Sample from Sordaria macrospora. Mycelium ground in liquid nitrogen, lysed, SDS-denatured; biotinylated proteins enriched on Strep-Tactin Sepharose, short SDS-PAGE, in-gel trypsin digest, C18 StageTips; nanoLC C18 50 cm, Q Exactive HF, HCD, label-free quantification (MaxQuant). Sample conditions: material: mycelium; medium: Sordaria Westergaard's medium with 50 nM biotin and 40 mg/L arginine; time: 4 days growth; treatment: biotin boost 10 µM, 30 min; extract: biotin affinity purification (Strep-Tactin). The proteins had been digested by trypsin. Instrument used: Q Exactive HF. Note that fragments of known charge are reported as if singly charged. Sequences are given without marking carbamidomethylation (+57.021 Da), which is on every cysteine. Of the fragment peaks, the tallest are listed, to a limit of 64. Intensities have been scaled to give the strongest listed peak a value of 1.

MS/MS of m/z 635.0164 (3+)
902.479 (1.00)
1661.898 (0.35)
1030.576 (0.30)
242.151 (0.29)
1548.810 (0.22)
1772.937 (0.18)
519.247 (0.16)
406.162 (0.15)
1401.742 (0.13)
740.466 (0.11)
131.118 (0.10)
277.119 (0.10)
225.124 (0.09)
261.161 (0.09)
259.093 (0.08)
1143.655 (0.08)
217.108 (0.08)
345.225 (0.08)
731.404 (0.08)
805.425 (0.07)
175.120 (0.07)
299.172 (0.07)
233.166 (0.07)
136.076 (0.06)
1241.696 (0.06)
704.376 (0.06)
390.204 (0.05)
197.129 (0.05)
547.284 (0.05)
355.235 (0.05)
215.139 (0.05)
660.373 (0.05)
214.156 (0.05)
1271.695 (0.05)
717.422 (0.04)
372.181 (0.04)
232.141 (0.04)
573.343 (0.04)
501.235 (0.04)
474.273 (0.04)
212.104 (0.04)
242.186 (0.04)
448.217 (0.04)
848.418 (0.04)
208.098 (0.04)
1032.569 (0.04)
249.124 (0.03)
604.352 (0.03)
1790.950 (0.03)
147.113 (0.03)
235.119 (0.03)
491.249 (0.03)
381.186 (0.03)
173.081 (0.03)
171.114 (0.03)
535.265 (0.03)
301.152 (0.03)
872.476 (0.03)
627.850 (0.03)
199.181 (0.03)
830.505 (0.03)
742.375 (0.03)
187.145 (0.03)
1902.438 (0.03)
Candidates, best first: {"IQLFEEIKPTMVEGLR": "confident, 99%"}
Mods: none; Molecular formula: C86H143N21O25S; Calculated monoisotopic mass: 1902.0285 Da; Error: -0.6 ppm; Explained intensity: 72%; Cleavages seen: 12 of 15; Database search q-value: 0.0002; Source protein: ubiquitinyl hydrolase 1 (SMACR_02643, A0A8S9A397); Organism: Sordaria macrospora; Observed mass: 1902.027 Da; Residues whose order the peaks leave open: I1-Q2, G14-L15
Interpreted peaks: {"y1+": 175.120, "y3+": 345.225, "y4+": 474.273, "y5+": 573.343, "y6+": 704.376, "y7+": 805.425, "y8+": 902.479, "y9+": 1030.576, "y10+": 1143.655, "y12+": 1401.742, "y13+": 1548.810, "y14+": 1661.898, "b2+": 242.151, "b3+": 355.235, "y11-H2O++": 627.850, "y15-NH3+": 1772.937, "b2-NH3+": 225.124, "b6-H2O+": 742.375, "a2+": 214.156, "GL internal": 171.114, "LF-CO internal": 233.166, "IK internal": 242.186, "FE-CO internal": 249.124, "EE internal": 259.093, "LF internal": 261.161, "FE internal": 277.119, "EEI internal": 372.181, "LFE internal": 390.204, "FEE internal": 406.162, "LFEE internal": 519.247}